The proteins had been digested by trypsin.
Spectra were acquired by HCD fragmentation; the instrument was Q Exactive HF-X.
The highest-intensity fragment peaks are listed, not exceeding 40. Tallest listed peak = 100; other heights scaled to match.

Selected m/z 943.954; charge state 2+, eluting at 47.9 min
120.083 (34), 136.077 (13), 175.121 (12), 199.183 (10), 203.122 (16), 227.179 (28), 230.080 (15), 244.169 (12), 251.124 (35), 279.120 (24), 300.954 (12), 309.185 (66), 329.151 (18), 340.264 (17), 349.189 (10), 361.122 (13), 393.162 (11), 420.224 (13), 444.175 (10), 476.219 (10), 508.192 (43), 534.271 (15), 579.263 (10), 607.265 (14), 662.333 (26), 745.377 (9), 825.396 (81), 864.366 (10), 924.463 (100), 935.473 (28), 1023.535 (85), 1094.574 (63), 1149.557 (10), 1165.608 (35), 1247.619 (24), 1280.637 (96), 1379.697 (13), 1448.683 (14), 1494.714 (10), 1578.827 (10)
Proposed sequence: FMNDVDAAVVYQNASSR
Chance of being right: 0.99
Modifications: none | Molecular formula: C80H123N23O28S | Cleavages seen: 14 of 16 | Residues the ladder does not order: F1-M2
Annotated peaks:
120.083,immonium F
136.077,immonium Y
175.121,y1
230.080,int. ND
251.124,a2
279.120,b2
329.151,int. NDV
349.189,y3
361.122,int. MND
393.162,b3
420.224,y4
444.175,int. NDVD
508.192,b4
534.271,y5
579.263,a5
607.265,b5
662.333,y6
825.396,y7
864.366,b8
924.463,y8
1023.535,y9
1094.574,y10
1165.608,y11
1280.637,y12
1379.697,y13